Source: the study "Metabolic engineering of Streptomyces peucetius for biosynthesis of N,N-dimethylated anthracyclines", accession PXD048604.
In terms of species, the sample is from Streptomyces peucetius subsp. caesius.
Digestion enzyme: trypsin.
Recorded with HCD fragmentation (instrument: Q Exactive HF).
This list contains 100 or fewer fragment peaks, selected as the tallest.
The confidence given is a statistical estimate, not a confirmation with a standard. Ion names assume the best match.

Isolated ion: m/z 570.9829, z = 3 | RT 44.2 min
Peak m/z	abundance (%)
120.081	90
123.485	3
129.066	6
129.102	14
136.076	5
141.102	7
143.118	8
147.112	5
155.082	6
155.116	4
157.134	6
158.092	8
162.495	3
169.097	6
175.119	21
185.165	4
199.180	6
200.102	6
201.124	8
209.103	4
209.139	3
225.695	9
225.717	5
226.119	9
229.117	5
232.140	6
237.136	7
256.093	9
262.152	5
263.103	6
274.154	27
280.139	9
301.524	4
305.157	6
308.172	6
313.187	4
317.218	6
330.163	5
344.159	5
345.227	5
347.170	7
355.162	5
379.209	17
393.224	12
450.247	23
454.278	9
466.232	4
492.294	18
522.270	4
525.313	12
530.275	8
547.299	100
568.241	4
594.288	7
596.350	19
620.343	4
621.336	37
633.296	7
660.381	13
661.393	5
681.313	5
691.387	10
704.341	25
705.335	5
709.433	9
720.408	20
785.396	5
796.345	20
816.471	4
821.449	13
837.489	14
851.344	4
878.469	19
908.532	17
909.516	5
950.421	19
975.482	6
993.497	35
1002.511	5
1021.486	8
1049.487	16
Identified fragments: imm. F (120.08), y1-H2O (129.10), y1 (147.11), AGA internal (200.10), y2-NH3 (201.12), AAH internal (280.14), AHV internal (308.17), AGAL internal (313.19), y3 (317.22), b6-NH3(2+) (344.16), FQA internal (347.17), AAHV internal (379.21), LAAH internal (393.22), y4 (454.28), b9(2+) (466.23), y5 (525.31), y6 (596.35), b5 (633.30), b6 (704.34), y7 (709.43), b7-H2O (785.40), y9 (837.49), y10 (908.53), b10 (1002.51)
Leading candidate: [Carbamidomethyl]-GDKFQAVAGALAAHVAK
ID confidence: outside chance
Runners-up: GDK[Carbamidomethyl]FQAVAGALAAHVAK (outside chance); GD[Carbamidomethyl]KFQAVAGALAAHVAK (outside chance)
The peaks do not settle the modification site.
Neutral mass: 1709.927 Da